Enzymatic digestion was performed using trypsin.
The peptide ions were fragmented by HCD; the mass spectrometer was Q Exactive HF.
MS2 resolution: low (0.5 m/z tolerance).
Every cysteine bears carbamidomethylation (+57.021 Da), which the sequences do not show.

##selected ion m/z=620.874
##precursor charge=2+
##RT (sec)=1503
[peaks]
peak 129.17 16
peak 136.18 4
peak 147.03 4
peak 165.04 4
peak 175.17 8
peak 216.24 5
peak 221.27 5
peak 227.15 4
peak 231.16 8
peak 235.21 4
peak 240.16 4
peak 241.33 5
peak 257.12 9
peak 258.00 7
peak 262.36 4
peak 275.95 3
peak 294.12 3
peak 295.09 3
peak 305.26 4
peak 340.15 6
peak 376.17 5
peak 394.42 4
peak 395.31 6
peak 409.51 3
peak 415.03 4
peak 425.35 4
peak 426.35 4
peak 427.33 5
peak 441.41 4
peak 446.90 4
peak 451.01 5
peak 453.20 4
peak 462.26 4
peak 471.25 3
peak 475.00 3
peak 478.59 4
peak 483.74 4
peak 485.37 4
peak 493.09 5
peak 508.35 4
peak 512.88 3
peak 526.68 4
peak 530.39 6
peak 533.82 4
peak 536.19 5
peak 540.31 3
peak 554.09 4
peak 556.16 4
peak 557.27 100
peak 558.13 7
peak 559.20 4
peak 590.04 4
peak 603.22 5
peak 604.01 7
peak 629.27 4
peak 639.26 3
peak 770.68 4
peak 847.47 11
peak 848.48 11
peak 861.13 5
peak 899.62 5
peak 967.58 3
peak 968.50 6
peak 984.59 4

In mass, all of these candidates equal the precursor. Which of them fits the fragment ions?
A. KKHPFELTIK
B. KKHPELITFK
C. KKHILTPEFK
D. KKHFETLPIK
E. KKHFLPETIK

B.

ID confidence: confident, 98%
Explained peaks: y9²⁺ 557.27; y1-H2O 129.17; y7 847.47; b2 257.12; y3 395.31; y8 984.59; y4 508.35; b2-NH3 240.16; y1 147.03; y2 294.12; y8-NH3 967.58